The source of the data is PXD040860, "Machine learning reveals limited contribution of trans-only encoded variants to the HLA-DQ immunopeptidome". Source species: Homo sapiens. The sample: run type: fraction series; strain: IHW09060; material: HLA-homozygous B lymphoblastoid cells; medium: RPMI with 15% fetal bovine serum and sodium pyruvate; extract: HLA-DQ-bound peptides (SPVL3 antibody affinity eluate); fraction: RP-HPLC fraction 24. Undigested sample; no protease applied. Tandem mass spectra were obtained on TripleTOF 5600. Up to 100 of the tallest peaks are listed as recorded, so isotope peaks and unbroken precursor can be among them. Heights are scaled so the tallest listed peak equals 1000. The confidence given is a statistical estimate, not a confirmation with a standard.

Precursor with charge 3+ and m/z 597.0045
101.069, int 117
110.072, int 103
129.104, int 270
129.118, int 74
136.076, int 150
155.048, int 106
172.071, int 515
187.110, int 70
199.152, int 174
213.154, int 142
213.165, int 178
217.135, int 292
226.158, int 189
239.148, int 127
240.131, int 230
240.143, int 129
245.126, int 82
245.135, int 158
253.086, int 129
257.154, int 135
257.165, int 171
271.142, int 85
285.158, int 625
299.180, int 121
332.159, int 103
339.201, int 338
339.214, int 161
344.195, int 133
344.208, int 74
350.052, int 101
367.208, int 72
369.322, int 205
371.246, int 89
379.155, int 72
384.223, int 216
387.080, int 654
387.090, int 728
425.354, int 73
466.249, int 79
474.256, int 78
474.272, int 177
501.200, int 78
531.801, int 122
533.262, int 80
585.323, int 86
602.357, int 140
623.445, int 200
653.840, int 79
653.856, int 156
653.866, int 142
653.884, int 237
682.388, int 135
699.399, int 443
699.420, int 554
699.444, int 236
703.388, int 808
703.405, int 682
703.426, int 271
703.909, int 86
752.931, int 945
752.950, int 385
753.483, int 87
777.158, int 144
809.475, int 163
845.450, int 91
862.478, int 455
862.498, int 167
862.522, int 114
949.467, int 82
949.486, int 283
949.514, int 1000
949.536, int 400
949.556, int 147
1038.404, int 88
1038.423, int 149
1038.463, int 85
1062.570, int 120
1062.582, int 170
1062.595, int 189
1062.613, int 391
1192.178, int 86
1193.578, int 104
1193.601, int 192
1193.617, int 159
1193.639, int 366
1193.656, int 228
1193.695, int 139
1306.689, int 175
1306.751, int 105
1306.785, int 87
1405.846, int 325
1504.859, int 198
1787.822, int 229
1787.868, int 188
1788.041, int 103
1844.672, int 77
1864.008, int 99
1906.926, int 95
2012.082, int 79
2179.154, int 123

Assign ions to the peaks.
mz,ion
474.27,y4
602.36,y5
699.42,y6
862.48,y7
949.51,y8
1062.60,y9
531.80,y9^2
1193.64,y10
653.87,y11^2
703.41,y12^2
1504.86,y13
752.93,y13^2
809.48,y14^2
172.07,b2
285.16,b3
384.22,b4
682.39,y6-NH3
845.45,y7-NH3
155.05,b2-NH3
257.17,a3
332.16,int. MIS
344.20,int. VIM
136.08,imm. Y
703.91,y12^2 13C

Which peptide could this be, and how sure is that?
GNIVVIMISYPKGREI, almost certain, 99%

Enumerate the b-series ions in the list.
b2, b3 and b4.

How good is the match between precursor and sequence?
The mass error is -2.9 ppm, as the calculated m/z is 597.0062.